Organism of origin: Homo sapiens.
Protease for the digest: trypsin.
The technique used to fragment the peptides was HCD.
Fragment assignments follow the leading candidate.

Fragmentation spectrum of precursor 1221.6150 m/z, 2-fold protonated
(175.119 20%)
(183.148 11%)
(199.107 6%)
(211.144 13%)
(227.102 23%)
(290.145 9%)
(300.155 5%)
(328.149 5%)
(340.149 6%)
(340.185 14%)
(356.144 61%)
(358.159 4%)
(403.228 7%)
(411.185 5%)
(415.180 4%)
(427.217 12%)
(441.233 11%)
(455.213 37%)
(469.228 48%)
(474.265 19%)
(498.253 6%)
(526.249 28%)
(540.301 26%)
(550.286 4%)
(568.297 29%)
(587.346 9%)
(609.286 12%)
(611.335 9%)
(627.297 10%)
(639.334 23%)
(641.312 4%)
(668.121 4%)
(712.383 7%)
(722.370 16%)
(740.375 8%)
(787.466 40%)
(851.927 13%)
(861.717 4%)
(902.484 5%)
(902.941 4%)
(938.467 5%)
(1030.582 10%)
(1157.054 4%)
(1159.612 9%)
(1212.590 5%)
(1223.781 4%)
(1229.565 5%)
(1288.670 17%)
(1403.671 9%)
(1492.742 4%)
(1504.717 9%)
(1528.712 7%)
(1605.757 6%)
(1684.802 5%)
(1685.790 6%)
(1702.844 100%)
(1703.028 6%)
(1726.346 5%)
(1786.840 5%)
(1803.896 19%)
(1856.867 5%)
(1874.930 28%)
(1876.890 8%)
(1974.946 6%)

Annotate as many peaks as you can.
175.12 is y(1), 183.15 is a(2), 199.11 is TP internal, 211.14 is b(2), 227.10 is PE internal, 290.15 is y(2), 300.16 is EVA internal, 340.15 is EEV-H2O internal, 340.19 is b(3), 356.14 is PEE internal, 358.16 is EEV internal, 403.23 is y(3), 415.18 is PTTD internal, 441.23 is a(4), 455.21 is PEEV internal, 469.23 is b(4), 474.27 is y(4), 526.25 is PEEVA internal, 540.30 is a(5), 550.29 is b(5)-H2O, 568.30 is b(5), 587.35 is y(5), 611.34 is a(6), 627.30 is PEEVAT internal, 639.33 is b(6), 712.38 is a(7), 722.37 is b(7)-H2O, 740.38 is b(7), 787.47 is y(7), 851.93 is y(15)^2, 902.48 is y(8), 1030.58 is y(9), 1288.67 is y(11), 1702.84 is y(15), 1803.90 is y(16), 1874.93 is y(17)

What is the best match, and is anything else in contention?
LPEEVATPTTDEEKDSLIAIDR (99%)

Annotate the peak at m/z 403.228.
The peak at m/z 403.228 is the ion y(3), which here means the last 3 residues (IDR), charge 1+.

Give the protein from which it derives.
DNA-directed RNA polymerase I subunit RPA1 (POLR1A, O95602), residues 351 to 372.

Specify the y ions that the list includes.
y1, y2, y3, y4, y5, y7, y8, y9, y11, y15, y16 and y17.